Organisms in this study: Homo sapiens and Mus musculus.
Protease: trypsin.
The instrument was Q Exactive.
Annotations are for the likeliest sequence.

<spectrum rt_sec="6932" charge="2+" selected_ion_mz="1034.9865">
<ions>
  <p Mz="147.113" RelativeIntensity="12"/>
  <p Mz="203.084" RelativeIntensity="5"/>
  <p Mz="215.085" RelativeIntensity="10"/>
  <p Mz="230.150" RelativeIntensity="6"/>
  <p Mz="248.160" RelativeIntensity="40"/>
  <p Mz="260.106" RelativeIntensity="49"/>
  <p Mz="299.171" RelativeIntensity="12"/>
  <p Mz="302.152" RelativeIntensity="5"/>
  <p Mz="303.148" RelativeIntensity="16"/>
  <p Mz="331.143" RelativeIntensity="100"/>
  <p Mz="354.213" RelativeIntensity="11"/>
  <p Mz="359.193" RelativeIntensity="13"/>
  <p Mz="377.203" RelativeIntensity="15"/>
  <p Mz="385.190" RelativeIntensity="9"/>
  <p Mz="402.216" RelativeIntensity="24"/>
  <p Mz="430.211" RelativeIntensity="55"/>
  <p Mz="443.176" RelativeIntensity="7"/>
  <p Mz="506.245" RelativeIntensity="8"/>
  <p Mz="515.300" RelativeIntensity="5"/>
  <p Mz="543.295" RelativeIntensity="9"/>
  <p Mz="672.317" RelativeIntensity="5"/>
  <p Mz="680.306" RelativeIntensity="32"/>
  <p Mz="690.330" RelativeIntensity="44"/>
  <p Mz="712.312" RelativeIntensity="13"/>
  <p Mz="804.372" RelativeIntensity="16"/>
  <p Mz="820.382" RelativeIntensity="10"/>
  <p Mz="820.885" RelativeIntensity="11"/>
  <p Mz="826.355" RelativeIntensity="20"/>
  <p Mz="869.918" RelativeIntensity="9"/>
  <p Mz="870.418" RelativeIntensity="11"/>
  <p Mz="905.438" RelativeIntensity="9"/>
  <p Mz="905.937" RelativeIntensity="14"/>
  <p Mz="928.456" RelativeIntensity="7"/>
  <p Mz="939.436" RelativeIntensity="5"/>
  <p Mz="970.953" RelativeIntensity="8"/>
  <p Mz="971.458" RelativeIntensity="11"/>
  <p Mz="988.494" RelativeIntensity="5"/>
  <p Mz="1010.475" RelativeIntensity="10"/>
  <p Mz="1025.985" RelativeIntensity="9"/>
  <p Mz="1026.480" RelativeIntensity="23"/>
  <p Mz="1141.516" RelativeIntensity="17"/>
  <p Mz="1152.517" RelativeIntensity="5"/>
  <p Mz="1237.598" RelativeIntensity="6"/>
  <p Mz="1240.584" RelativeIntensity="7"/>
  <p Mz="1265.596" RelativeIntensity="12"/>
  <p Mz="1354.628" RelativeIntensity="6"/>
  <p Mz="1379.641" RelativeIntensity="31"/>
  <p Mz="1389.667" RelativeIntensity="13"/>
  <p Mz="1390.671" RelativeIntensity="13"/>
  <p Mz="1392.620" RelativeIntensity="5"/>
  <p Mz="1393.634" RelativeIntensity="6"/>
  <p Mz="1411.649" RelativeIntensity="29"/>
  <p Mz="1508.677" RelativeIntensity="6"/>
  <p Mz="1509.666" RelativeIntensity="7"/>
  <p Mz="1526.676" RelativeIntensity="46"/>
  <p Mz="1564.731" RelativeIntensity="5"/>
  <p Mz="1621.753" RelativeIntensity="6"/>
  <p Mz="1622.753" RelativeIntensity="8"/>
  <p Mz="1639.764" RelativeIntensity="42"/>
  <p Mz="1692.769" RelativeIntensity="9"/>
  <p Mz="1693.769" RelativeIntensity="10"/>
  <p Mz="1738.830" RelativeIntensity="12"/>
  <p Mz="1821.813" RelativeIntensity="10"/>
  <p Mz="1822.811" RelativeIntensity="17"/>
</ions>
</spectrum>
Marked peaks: none made
Putative IDs: unidentified